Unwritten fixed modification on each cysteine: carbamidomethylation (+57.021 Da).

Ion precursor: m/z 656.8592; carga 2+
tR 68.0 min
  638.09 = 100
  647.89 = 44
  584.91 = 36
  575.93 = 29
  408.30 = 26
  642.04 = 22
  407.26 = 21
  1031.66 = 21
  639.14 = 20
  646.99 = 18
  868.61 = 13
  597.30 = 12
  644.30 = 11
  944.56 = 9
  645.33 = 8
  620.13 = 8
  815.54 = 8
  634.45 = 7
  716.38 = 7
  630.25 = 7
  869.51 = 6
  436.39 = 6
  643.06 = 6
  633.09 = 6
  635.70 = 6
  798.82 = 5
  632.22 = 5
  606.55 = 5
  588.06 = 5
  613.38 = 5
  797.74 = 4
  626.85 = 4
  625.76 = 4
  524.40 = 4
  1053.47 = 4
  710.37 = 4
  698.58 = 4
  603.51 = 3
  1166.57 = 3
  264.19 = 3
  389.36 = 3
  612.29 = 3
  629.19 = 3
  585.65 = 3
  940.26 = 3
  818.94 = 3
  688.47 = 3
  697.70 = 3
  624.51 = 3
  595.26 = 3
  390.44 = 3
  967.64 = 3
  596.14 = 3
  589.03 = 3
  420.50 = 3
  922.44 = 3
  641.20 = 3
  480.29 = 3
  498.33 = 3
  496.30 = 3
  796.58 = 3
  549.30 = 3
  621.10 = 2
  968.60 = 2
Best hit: SGHSEVITELLK
Match probability: 0.99
Competing matches: none
Modified residues: none
Molecular formula: C57H97N15O20
Matched intensity: 38%
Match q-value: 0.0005
Species: Saccharomyces cerevisiae
Order not fixed by the main ion series: T8-L10
Peak identities:
prec-H2O++ 647.89
y10++ 584.91
y10-H2O++ 575.93
y7++ 408.30
y9 1031.66
b6 597.30
y8 944.56
y7 815.54
y6 716.38
y11++ 613.38
b10 1053.47
b7 710.37
y5 603.51
b11 1166.57
b3-H2O 264.19
b9-H2O 922.44
b5-H2O 480.29
b5 498.33

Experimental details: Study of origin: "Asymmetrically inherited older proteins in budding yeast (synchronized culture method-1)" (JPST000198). Source species: Saccharomyces cerevisiae. The sample: material: mother cells; treatment: alpha-factor synchronization; time: one cell cycle after G1 release; fraction: fraction 9. The proteins had been digested by trypsin. These spectra were measured on LTQ Orbitrap. The fragment scans are low resolution (about ±0.5 m/z).